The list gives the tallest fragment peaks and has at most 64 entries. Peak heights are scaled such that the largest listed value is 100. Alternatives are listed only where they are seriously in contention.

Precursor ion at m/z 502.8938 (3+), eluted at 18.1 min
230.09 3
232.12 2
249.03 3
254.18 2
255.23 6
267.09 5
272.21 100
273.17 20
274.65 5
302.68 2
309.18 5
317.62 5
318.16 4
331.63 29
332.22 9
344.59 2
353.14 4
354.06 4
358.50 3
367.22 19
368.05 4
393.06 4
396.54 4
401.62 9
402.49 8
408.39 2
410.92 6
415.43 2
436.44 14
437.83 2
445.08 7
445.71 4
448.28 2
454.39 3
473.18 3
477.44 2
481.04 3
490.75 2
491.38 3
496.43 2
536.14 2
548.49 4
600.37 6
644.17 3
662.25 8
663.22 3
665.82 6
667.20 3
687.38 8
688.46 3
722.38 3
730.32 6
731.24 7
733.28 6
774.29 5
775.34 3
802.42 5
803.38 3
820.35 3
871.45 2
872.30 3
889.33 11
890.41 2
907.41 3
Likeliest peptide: (+42.01)-SHSHGNASSVNDPR
Chance of being right: 0.99
Calculated monoisotopic mass: 1505.6607 Da | Error: -0.8 ppm | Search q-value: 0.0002 | Species: Arabidopsis thaliana | Precursor neutral mass: 1505.660 Da | Order not shown by the fragments: S1-H2, S3-N6, V10-D12, P13-R14
Annotated peaks:
254.18,y2-H2O
267.09,b2
272.21,y2
331.63,b6(2+)
367.22,b7(2+)
401.62,b8-H2O(2+)
473.18,b4-H2O
600.37,y5
662.25,b6
663.22,b6 13C
687.38,y6
688.46,y6 13C
733.28,b7
774.29,y7
775.34,y7 13C
820.35,b8
889.33,b9-H2O
890.41,b9-H2O 13C
907.41,b9

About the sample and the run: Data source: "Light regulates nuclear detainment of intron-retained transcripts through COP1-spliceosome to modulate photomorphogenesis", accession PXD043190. The sample derives from Arabidopsis thaliana. Experimental condition: genotype: DCS6 overexpression (YFP tag); treatment: immunoprecipitation bait DCS6 (YFP tag). Proteolysis was carried out with trypsin. Acquisition: HCD on Orbitrap Fusion. Fragment masses are of low resolution, good to about 0.5 m/z.